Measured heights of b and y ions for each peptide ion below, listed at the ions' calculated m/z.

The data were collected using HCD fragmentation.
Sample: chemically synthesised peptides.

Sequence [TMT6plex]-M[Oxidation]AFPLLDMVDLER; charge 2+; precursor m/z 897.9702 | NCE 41
[
175.119 | 870 (y1)
304.162 | 100 (y2)
377.206 | 160 (b1)
417.246 | 1000 (y3)
448.243 | 140 (b2)
595.311 | 160 (b3)
631.341 | 40 (y5)
762.381 | 740 (y6)
805.448 | 70 (b5)
877.408 | 80 (y7)
990.492 | 60 (y8)
1033.559 | 40 (b7)
1103.577 | 60 (y9)
1200.629 | 350 (y10)
1347.698 | 70 (y11)
1418.735 | 150 (y12)
]

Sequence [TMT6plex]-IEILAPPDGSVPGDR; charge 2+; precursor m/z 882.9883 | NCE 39
[
175.119 | 170 (y1)
343.254 | 1000 (b1)
444.220 | 140 (y4)
472.297 | 390 (b2)
498.741 | 10 (y10²⁺)
543.289 | 20 (y5)
585.381 | 260 (b3)
687.342 | 450 (y7)
698.465 | 280 (b4)
769.502 | 270 (b5)
802.369 | 30 (y8)
899.422 | 20 (y9)
996.474 | 220 (y10)
1067.512 | 80 (y11)
1078.635 | 20 (b8)
1180.596 | 80 (y12)
1293.680 | 60 (y13)
1422.722 | 40 (y14)
]

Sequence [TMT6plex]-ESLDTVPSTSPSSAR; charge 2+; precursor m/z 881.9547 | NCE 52
[
175.119 | 840 (y1)
246.156 | 140 (y2)
333.188 | 90 (y3)
359.213 | 1000 (b1)
420.220 | 20 (y4)
446.245 | 610 (b2)
517.273 | 120 (y5)
559.329 | 170 (b3)
604.305 | 40 (y6)
674.356 | 930 (b4)
705.353 | 10 (y7)
775.404 | 160 (b5)
874.472 | 20 (b6)
889.437 | 30 (y9)
1089.553 | 10 (y11)
]

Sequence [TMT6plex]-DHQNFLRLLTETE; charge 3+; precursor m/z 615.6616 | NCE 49
[
148.060 | 710 (y1)
241.632 | 100 (b2²⁺)
249.108 | 220 (y2)
305.661 | 200 (b3²⁺)
345.197 | 1000 (b1)
362.682 | 480 (b4²⁺)
436.217 | 170 (b5²⁺)
482.256 | 520 (b2)
570.809 | 190 (b7²⁺)
610.315 | 140 (b3)
627.351 | 60 (b8²⁺)
724.358 | 90 (b4)
871.426 | 60 (b5)
974.552 | 20 (y8)
984.510 | 40 (b6)
]

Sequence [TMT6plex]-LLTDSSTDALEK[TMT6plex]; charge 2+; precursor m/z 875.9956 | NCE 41
[
343.254 | 1000 (b1)
376.276 | 600 (y1)
456.338 | 430 (b2)
505.318 | 320 (y2)
557.386 | 130 (b3)
618.402 | 160 (y3)
672.413 | 550 (b4)
689.440 | 380 (y4)
759.445 | 110 (b5)
804.466 | 70 (y5)
846.477 | 60 (b6)
905.514 | 40 (y6)
947.525 | 30 (b7)
992.546 | 50 (y7)
1062.552 | 300 (b8)
1079.578 | 100 (y8)
1133.589 | 100 (b9)
1194.605 | 30 (y9)
1246.673 | 30 (b10)
1295.653 | 40 (y10)
1375.715 | 20 (b11)
1408.737 | 30 (y11)
]

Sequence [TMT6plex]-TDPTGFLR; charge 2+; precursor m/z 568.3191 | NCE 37
[
175.119 | 380 (y1)
288.203 | 30 (y2)
331.218 | 60 (b1)
446.245 | 640 (b2)
492.293 | 40 (y4)
543.298 | 10 (b3)
593.341 | 40 (y5)
644.345 | 20 (b4)
690.393 | 1000 (y6)
701.367 | 250 (b5)
805.420 | 40 (y7)
848.435 | 180 (b6)
961.519 | 70 (b7)
]

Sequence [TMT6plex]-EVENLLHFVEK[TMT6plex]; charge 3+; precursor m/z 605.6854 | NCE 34
[
359.213 | 37 (b1)
376.276 | 247 (y1)
444.761 | 679 (y5²⁺)
458.281 | 62 (b2)
501.303 | 49 (y6²⁺)
505.318 | 519 (y2)
532.801 | 889 (b7²⁺)
587.324 | 111 (b3)
604.387 | 975 (y3)
614.866 | 25 (y8²⁺)
655.869 | 111 (b9²⁺)
701.367 | 494 (b4)
720.390 | 49 (b10²⁺)
728.922 | 12 (y10²⁺)
751.455 | 1000 (y4)
814.451 | 679 (b5)
888.514 | 271 (y5)
927.535 | 827 (b6)
1001.598 | 25 (y6)
]

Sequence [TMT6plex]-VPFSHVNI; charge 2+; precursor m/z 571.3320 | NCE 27
[
246.145 | 100 (y2)
329.239 | 110 (b1)
345.213 | 50 (y3)
399.229 | 1000 (b5²⁺)
448.763 | 690 (b6²⁺)
482.272 | 30 (y4)
505.785 | 650 (b7²⁺)
569.304 | 20 (y5)
573.360 | 40 (b3)
660.392 | 160 (b4)
797.451 | 140 (b5)
813.425 | 40 (y7)
896.519 | 60 (b6)
]

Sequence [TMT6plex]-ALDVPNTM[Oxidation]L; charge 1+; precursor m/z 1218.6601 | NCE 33
[
279.137 | 10 (y2)
301.207 | 70 (b1)
380.185 | 30 (y3)
414.291 | 70 (b2)
529.318 | 1000 (b3)
591.281 | 110 (y5)
628.387 | 500 (b4)
690.349 | 10 (y6)
725.440 | 20 (b5)
839.482 | 40 (b6)
940.530 | 30 (b7)
]

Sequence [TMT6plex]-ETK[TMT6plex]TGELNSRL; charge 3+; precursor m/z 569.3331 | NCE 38
[
132.102 | 100 (y1)
288.203 | 50 (y2)
359.213 | 290 (b1)
375.235 | 70 (y3)
409.263 | 170 (b3²⁺)
459.787 | 180 (b4²⁺)
488.297 | 190 (b5²⁺)
489.278 | 110 (y4)
552.819 | 1000 (b6²⁺)
602.362 | 150 (y5)
609.361 | 330 (b7²⁺)
623.869 | 60 (y9²⁺)
666.382 | 310 (b8²⁺)
674.393 | 180 (y10²⁺)
709.898 | 200 (b9²⁺)
731.405 | 20 (y6)
788.426 | 80 (y7)
889.474 | 50 (y8)
]

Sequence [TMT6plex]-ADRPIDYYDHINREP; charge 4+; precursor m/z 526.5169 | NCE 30
[
116.071 | 50 (y1)
286.671 | 80 (b3²⁺)
314.674 | 20 (y5²⁺)
383.204 | 170 (y6²⁺)
401.214 | 10 (y3)
416.234 | 30 (b2)
440.717 | 20 (y7²⁺)
449.253 | 180 (b6²⁺)
492.575 | 290 (b10³⁺)
511.244 | 10 (y12³⁺)
515.257 | 480 (y4)
530.270 | 40 (b11³⁺)
530.785 | 90 (b7²⁺)
563.278 | 40 (y13³⁺)
568.284 | 30 (b12³⁺)
603.781 | 50 (y9²⁺)
612.317 | 60 (b8²⁺)
628.341 | 330 (y5)
661.294 | 60 (y10²⁺)
663.332 | 30 (b14³⁺)
669.830 | 1000 (b9²⁺)
738.359 | 200 (b10²⁺)
765.400 | 30 (y6)
766.362 | 30 (y12²⁺)
897.499 | 10 (b6)
]

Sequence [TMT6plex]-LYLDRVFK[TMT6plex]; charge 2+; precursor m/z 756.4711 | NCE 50
[
343.254 | 1000 (b1)
376.276 | 270 (y1)
389.760 | 30 (y4²⁺)
445.768 | 10 (b5²⁺)
506.318 | 640 (b2)
523.344 | 250 (y2)
619.402 | 190 (b3)
622.413 | 130 (y3)
734.429 | 570 (b4)
778.514 | 80 (y4)
890.530 | 80 (b5)
989.598 | 20 (b6)
1136.667 | 20 (b7)
1169.688 | 20 (y7)
]

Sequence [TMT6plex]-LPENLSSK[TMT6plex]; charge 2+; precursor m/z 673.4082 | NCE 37
[
343.254 | 840 (b1)
376.276 | 190 (y1)
440.307 | 20 (b2)
463.308 | 220 (y2)
502.285 | 50 (y7²⁺)
550.340 | 330 (y3)
569.350 | 70 (b3)
663.424 | 130 (y4)
683.393 | 80 (b4)
777.467 | 180 (y5)
796.477 | 50 (b5)
883.509 | 30 (b6)
906.509 | 80 (y6)
970.541 | 20 (b7)
1003.562 | 1000 (y7)
]